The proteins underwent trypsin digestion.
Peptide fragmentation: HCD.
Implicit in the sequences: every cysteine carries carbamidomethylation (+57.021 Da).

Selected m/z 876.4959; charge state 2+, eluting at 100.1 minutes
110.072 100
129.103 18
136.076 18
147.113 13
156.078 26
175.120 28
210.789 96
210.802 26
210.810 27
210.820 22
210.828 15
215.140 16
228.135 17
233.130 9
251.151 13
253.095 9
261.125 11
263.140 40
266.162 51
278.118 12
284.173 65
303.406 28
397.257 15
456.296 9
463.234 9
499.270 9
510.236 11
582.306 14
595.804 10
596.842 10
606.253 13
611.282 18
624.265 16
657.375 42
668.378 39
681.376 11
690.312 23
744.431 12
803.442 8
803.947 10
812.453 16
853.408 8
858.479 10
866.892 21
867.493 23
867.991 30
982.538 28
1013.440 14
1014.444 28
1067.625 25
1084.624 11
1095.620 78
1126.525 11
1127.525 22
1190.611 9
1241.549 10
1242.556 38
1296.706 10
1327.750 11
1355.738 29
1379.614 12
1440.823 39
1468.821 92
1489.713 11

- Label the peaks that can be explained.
  147.113 = y(1), 284.173 = y(2), 397.257 = y(3), 657.375 = y(5), 1084.624 = y(9), 1296.706 = y(11), 456.296 = b(4), 668.378 = b(6), 982.538 = b(9), 1095.620 = b(10), 596.842 = b(11)²⁺, 1355.738 = b(12), 1468.821 = b(13), 803.442 = b(14)²⁺, 129.103 = y(1)-H2O, 266.162 = y(2)-H2O, 1067.625 = a(10), 1327.750 = a(12), 1440.823 = a(13), 867.493 = parent-H2O²⁺, 867.991 = parent-NH3²⁺, 228.135 = internal LN, 233.130 = internal PY-CO, 251.151 = internal LH, 261.125 = internal PY, 110.072 = imm H, 136.076 = imm Y, 803.947 = b(14)²⁺ isotope

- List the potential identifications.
  VLSRPDSLNLPYLHK
Confidence: secure
Next best: none close
Another precursor seems to contribute: ELEHDLCEITGYDR/2 at m/z 875.39, with 175.120 = y(1), 510.236 = y(4), 611.282 = y(5), 624.265 = b(5), 853.408 = y(7), 1013.440 = y(8), 1126.525 = y(9), 1241.549 = y(10)